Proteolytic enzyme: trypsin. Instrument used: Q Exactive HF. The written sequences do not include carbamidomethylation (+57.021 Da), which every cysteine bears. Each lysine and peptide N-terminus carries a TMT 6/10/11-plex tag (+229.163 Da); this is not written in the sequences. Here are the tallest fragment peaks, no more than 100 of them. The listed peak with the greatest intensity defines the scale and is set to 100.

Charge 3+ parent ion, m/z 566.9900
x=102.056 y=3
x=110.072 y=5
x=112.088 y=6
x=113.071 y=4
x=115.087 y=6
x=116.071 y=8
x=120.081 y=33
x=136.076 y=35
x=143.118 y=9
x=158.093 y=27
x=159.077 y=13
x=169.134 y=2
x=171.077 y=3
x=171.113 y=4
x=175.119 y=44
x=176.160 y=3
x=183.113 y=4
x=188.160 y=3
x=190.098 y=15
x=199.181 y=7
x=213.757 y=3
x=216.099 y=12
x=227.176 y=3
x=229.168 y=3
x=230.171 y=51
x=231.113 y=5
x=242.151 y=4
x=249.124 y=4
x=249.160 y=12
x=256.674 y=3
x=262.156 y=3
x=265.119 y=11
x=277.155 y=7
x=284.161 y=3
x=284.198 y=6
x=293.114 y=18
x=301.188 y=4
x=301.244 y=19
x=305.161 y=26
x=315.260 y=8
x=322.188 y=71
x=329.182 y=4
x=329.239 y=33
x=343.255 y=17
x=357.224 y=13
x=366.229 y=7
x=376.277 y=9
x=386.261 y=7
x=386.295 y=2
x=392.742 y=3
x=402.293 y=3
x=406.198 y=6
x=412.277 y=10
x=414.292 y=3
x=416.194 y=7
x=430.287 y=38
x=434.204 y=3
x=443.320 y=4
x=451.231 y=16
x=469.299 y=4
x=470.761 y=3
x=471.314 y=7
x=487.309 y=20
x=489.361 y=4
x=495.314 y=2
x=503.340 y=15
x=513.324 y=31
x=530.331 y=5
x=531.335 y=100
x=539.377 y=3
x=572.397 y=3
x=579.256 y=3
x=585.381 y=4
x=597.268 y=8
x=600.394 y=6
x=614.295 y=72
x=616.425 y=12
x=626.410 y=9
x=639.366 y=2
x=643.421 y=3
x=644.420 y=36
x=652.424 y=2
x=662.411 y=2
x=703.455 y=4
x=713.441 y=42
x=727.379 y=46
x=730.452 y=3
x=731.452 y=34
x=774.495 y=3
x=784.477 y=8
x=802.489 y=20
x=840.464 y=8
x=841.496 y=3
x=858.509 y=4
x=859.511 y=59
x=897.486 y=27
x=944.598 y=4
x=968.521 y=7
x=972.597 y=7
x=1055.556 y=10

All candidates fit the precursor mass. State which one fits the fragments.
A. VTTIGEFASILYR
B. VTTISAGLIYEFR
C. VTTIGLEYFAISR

B, i.e. VTTISAGLIYEFR. b and y ion matches: 6 for A, 17 for B and 7 for C.

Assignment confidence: fairly confident, 90%
Peaks accounted for: [(102.056, "E immonium"), (112.088, "R-17 immonium"), (120.081, "F immonium"), (136.076, "Y immonium"), (143.118, "int(GL-28)"), (158.093, "y1-17"), (159.077, "int(SA)"), (171.113, "int(GL)"), (175.119, "y1"), (199.181, "int(LI-28)"), (216.099, "int(SAG)"), (227.176, "int(LI)"), (230.171, "whole tag"), (242.151, "int(AGL)"), (249.160, "int(IY-28)"), (265.119, "int(YE-28)"), (277.155, "int(IY)"), (284.198, "int(GLI)"), (293.114, "int(YE)"), (301.244, "a1"), (305.161, "y2-17"), (322.188, "y2"), (329.182, "int(ISAG)"), (329.239, "b1"), (402.293, "a2"), (406.198, "int(IYE)"), (412.277, "b2-18"), (430.287, "b2"), (434.204, "y3-17"), (451.231, "y3"), (503.340, "a3"), (513.324, "b3-18"), (531.335, "b3"), (597.268, "y4-17"), (614.295, "y4"), (616.425, "a4"), (626.410, "b4-18"), (644.420, "b4"), (703.455, "a5"), (713.441, "b5-18"), (727.379, "y5"), (731.452, "b5"), (774.495, "a6"), (784.477, "b6-18"), (802.489, "b6"), (840.464, "y6"), (841.496, "b7-18"), (859.511, "b7"), (897.486, "y7"), (944.598, "a8"), (968.521, "y8"), (972.597, "b8"), (1055.556, "y9")]